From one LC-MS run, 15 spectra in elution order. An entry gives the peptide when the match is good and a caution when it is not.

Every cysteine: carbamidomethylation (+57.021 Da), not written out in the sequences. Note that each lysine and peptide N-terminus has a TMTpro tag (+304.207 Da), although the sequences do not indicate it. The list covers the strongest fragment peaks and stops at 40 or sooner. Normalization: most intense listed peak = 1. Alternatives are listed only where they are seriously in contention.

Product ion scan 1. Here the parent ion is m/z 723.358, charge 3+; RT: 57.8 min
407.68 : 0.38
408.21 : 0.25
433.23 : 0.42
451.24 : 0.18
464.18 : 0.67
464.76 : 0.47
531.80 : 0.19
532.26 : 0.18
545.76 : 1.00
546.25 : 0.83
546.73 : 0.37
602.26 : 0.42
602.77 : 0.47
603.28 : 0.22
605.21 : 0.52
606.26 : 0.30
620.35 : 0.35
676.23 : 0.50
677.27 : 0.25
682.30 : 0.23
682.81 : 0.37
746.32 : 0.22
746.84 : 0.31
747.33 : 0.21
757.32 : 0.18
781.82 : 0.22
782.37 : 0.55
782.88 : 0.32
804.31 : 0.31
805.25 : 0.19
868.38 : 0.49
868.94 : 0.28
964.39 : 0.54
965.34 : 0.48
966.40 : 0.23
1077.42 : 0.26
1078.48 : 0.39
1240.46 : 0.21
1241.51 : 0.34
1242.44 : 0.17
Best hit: no confident match

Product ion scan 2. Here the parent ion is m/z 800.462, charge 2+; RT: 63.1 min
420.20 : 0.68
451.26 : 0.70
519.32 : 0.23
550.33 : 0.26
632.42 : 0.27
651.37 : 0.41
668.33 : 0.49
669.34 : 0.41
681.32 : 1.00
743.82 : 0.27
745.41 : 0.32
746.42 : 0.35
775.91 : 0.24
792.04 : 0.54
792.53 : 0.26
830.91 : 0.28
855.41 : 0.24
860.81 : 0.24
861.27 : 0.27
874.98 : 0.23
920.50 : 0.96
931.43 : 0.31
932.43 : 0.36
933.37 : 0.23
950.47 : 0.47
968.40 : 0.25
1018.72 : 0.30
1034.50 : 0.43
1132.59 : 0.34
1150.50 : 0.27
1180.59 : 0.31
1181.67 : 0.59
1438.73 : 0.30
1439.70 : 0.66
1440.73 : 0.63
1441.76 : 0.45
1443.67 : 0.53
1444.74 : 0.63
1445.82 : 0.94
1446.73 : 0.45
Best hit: unknown

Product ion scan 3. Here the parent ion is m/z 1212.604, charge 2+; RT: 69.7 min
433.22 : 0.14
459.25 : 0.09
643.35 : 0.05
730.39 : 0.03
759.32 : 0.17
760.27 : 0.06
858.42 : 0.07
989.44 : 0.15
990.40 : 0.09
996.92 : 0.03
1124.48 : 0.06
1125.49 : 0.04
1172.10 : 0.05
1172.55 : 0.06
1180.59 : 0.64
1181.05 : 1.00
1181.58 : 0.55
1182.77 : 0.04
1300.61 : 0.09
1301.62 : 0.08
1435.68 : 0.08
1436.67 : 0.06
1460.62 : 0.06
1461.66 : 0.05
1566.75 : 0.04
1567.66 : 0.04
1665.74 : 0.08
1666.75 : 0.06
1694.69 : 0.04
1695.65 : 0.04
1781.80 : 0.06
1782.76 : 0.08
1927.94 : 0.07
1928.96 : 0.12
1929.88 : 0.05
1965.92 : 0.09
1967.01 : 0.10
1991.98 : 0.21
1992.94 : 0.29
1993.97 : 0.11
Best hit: QPLSSM[Oxidation]CPTIMVGQDGQVR (confidence 0.99)
Assigned peaks:
433.22: b1
459.25: y4
643.35: b3
730.39: b4
759.32: y7
760.27: y7 isotope
858.42: y8
989.44: y9
990.40: y9 isotope
996.92: y18 2+
1124.48: b7
1125.49: b7 isotope
1300.61: y12
1301.62: y12 isotope
1435.68: b10
1436.67: b10 isotope
1460.62: y13
1461.66: y13 isotope
1566.75: b11
1567.66: b11 isotope
1665.74: b12
1666.75: b12 isotope
1694.69: y15
1695.65: y15 isotope
1781.80: y16
1965.92: b15
1967.01: b15 isotope
1991.98: y18
1992.94: y18 isotope

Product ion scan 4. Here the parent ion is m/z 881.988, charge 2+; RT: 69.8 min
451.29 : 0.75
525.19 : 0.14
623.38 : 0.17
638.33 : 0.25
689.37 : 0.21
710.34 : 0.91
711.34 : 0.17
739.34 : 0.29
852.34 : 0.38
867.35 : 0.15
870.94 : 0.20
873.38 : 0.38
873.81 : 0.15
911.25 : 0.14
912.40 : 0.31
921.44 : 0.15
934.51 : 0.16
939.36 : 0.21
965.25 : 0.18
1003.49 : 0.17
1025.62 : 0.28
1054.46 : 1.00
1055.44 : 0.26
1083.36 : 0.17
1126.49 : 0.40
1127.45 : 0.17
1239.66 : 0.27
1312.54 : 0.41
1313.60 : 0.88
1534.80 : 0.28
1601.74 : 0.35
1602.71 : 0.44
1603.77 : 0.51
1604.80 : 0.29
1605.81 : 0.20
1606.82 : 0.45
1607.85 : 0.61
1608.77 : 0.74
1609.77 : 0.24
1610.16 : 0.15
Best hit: not identified

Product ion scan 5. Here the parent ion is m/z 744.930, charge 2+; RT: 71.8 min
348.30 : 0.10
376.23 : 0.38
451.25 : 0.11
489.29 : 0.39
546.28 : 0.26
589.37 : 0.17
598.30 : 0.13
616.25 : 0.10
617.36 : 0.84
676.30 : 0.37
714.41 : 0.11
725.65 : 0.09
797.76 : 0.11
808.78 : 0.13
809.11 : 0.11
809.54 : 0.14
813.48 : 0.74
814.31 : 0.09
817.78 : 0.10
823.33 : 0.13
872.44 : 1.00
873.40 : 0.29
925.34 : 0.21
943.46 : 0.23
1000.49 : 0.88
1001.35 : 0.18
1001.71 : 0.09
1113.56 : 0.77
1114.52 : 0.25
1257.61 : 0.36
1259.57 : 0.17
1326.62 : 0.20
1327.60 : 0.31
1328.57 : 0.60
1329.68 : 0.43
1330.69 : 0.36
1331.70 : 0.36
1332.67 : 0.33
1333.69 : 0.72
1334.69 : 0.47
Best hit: ALGAPVPAFEGR (confidence 0.99)
Assigned peaks:
348.30: a1
376.23: b1
489.29: b2
546.28: b3
589.37: a4
617.36: b4
676.30: y6
714.41: b5
813.48: b6
814.31: b6 isotope
872.44: y8
873.40: y8 isotope
943.46: y9
1000.49: y10
1001.35: y10 isotope
1113.56: y11
1114.52: y11 isotope
1257.61: b10

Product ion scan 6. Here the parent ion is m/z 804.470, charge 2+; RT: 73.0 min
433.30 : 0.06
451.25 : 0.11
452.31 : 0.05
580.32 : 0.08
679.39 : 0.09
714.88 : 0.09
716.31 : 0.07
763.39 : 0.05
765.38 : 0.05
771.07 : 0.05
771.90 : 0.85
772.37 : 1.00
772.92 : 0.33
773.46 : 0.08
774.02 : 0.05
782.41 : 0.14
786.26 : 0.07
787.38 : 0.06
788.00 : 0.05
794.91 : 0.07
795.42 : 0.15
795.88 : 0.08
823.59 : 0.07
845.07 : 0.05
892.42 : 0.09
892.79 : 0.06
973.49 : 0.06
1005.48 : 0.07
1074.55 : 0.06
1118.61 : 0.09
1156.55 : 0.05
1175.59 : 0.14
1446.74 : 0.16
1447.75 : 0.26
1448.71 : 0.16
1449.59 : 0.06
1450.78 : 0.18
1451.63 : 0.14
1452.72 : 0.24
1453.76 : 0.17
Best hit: QTTQELLTTLR (confidence 0.90)
Assigned peaks:
433.30: b1
716.31: y6
763.39: b4
795.42: p-H2O 2+
892.42: b5
973.49: y8
1005.48: b6
1074.55: y9
1118.61: b7
1175.59: y10

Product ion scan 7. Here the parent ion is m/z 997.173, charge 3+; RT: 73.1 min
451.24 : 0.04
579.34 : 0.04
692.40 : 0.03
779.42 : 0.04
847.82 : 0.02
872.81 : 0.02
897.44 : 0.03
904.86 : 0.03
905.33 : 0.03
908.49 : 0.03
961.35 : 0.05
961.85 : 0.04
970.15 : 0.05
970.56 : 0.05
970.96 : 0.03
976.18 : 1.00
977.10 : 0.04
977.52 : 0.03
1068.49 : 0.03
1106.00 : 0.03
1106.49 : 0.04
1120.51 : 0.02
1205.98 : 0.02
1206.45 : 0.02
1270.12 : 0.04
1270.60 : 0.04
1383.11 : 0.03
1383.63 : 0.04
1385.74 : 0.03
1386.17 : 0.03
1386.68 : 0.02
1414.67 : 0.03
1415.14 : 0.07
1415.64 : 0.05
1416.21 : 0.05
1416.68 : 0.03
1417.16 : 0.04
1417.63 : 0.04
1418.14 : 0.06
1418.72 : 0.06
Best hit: GEM[Oxidation]SRPGEVCSALNLCESLQK (confidence 0.90)
Assigned peaks:
451.24: y1
579.34: y2
692.40: y3
779.42: y4
847.82: b13 2+
908.49: y5
1068.49: y6
1106.00: b17 2+
1205.98: b19 2+
1270.12: b20 2+

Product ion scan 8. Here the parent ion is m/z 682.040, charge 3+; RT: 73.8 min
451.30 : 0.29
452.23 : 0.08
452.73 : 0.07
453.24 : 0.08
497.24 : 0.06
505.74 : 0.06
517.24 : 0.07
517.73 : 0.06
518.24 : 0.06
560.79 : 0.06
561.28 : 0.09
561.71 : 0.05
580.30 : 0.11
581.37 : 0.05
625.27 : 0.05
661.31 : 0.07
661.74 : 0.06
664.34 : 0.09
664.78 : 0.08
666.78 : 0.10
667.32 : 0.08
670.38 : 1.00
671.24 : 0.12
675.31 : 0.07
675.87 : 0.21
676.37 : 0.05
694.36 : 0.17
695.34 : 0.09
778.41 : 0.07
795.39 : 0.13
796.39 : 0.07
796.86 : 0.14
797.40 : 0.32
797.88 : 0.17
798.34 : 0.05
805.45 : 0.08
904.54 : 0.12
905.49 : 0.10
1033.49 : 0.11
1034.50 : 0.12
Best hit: unassigned

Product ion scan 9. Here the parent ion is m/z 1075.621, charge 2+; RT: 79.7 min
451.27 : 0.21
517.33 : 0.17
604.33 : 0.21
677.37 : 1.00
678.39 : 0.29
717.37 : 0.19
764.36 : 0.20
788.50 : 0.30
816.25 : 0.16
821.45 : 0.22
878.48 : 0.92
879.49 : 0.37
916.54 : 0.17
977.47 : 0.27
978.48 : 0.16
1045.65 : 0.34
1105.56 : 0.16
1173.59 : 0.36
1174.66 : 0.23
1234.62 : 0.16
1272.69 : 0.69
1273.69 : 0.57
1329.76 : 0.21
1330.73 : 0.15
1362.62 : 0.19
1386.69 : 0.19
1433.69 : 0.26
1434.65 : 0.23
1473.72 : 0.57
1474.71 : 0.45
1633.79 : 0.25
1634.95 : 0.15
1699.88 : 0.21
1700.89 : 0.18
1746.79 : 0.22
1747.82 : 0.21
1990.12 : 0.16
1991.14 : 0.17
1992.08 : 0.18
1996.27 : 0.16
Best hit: VLSLAQEQVGGSPEK (confidence 0.99)
Assigned peaks:
451.27: y1
517.33: b2
604.33: b3
677.37: y3
678.39: y3 isotope
717.37: b4 or y11 2+
764.36: y4
788.50: b5
821.45: y5
878.48: y6
879.49: y6 isotope
916.54: b6
977.47: y7
978.48: y7 isotope
1045.65: b7
1105.56: y8
1173.59: b8
1174.66: b8 isotope
1234.62: y9
1272.69: b9
1273.69: b9 isotope
1329.76: b10
1330.73: b10 isotope
1362.62: y10
1386.69: b11
1433.69: y11
1434.65: y11 isotope
1473.72: b12
1474.71: b12 isotope
1633.79: y13
1634.95: y13 isotope
1699.88: b14
1700.89: b14 isotope
1746.79: y14
1747.82: y14 isotope

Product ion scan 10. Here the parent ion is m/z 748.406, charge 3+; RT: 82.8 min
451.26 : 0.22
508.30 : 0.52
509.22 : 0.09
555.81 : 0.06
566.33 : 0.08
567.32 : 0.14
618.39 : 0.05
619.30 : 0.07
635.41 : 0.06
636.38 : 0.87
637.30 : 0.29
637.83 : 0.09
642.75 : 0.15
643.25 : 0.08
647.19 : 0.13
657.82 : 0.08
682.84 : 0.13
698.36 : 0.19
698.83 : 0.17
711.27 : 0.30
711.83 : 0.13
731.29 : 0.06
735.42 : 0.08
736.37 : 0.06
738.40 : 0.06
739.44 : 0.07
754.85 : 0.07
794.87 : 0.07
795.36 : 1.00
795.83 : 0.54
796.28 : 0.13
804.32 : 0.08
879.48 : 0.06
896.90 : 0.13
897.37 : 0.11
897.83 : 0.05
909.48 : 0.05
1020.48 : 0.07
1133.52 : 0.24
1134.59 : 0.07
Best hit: LIQDDMICAGSVQGK (confidence 0.99)
Assigned peaks:
451.26: y1
508.30: y2
509.22: y2 isotope
555.81: y8 2+
567.32: b7 2+
618.39: y3-H2O
619.30: y3-NH3
636.38: y3
637.30: y3 isotope
647.19: b8 2+
682.84: b9 2+
711.27: b10 2+
754.85: b11 2+
795.36: b12-H2O 2+
804.32: b12 2+
879.48: y6
896.90: b14 2+
1020.48: b6
1133.52: b7
1134.59: b7 isotope

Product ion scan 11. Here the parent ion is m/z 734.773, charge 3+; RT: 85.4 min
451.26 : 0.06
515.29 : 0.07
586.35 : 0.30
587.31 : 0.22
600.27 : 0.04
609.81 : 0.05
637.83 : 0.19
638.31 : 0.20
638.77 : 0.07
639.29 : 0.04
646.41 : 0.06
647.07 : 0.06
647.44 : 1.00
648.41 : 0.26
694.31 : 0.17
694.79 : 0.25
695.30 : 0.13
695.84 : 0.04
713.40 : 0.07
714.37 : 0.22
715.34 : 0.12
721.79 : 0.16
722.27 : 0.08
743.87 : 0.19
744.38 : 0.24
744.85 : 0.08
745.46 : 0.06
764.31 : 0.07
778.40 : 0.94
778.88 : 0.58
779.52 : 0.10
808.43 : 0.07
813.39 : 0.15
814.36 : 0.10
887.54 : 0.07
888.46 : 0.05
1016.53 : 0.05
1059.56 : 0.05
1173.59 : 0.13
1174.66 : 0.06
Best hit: TVVVNIENPDGIPVK (confidence 0.90)
Assigned peaks:
451.26: y1
515.29: y7 2+
586.35: b3-H2O
647.44: y3
648.41: y3 isotope
721.79: b11 2+
778.40: b12 2+
1059.56: b7
1173.59: b8
1174.66: b8 isotope

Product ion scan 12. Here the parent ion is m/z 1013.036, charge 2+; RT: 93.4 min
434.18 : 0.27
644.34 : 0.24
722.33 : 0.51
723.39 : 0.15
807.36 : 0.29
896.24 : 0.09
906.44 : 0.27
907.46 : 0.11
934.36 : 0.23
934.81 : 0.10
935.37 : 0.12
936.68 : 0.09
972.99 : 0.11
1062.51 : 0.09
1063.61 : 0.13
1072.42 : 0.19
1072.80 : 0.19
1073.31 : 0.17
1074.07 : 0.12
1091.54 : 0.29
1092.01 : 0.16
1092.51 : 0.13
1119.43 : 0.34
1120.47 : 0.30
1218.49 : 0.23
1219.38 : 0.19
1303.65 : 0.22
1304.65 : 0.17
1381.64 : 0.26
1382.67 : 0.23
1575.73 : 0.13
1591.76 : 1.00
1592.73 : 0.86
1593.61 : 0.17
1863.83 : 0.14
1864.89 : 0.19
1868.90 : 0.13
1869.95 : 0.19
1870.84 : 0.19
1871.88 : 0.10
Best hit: EPLYVGGAPDFSELAR (confidence 0.90)
Assigned peaks:
434.18: b1
644.34: b3
722.33: y6
723.39: y6 isotope
807.36: b4
906.44: b5
907.46: b5 isotope
934.36: y8
1062.51: y10
1091.54: b8
1119.43: y11
1120.47: y11 isotope
1218.49: y12
1219.38: y12 isotope
1303.65: b10
1304.65: b10 isotope
1381.64: y13
1382.67: y13 isotope
1591.76: y15
1592.73: y15 isotope

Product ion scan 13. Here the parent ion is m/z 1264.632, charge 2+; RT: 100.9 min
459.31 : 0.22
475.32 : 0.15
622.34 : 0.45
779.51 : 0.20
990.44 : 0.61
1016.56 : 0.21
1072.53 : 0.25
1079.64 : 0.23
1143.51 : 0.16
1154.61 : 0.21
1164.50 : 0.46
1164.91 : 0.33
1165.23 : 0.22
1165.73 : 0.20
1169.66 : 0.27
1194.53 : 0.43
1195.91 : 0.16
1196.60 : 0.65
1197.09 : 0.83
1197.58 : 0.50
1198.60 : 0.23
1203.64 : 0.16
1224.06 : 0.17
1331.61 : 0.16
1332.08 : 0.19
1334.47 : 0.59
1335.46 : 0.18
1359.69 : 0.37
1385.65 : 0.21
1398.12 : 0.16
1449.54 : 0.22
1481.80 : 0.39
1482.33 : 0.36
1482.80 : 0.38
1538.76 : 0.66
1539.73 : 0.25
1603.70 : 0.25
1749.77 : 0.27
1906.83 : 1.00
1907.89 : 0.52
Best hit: LGFPGGFVDTQDSSLEDGLNR (confidence 0.90)
Assigned peaks:
459.31: y4
475.32: b2
622.34: b3
990.44: y9
1079.64: b8
1194.53: b9
1334.47: y12
1335.46: y12 isotope
1449.54: y13
1538.76: b12
1539.73: b12 isotope
1906.83: y18
1907.89: y18 isotope

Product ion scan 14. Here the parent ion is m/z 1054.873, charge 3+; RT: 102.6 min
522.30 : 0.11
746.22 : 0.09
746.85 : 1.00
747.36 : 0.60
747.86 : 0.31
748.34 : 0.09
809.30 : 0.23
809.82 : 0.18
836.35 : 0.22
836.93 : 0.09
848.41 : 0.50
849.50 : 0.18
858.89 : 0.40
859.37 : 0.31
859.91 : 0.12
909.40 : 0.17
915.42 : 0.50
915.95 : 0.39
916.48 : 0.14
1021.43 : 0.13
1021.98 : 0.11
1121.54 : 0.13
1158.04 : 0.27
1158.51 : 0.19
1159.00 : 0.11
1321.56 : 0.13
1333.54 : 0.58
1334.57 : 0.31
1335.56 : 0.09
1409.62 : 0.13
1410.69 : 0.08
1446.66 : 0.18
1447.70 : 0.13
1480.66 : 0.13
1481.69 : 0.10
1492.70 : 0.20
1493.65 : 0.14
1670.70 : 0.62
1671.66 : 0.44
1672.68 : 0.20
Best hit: WLSEPMFVDAHVIPDGTDPNDAK (confidence 0.90)
Assigned peaks:
522.30: y2
809.30: b11 2+
848.41: y5
849.50: y5 isotope
858.89: b12 2+
915.42: b13 2+
1021.43: b15 2+
1121.54: y8
1158.04: b18 2+
1321.56: b21 2+
1333.54: y10
1334.57: y10 isotope
1409.62: b9
1410.69: b9 isotope
1446.66: y11
1447.70: y11 isotope
1480.66: b10
1481.69: b10 isotope

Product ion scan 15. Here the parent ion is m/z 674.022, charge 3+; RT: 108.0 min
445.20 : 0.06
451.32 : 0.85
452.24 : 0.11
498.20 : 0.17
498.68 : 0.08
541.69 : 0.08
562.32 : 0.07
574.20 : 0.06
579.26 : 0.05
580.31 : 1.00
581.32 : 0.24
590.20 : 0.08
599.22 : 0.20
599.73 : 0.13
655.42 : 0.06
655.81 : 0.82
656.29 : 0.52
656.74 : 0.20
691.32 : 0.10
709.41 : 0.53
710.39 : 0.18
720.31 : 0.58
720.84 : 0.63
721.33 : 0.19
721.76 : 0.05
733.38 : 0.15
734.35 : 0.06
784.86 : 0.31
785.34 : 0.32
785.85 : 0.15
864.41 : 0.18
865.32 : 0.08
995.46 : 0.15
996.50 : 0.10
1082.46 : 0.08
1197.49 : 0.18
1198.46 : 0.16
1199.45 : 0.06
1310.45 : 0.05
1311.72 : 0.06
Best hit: YQLNLFARM[Oxidation]CLDR (confidence 0.90)
Assigned peaks:
579.26: b2-NH3
590.20: y9-H2O 2+
599.22: y9 2+
655.81: b8 2+
691.32: b3-H2O
709.41: b3
720.31: b9-H2O 2+
1197.49: y9
1198.46: y9 isotope
1311.72: y10

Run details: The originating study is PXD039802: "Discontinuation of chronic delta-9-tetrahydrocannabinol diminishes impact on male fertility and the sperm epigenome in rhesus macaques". The analysed material came from Macaca mulatta. enzyme=trypsin. The instrument used was Orbitrap Fusion. MS2 resolution: low (0.5 m/z tolerance).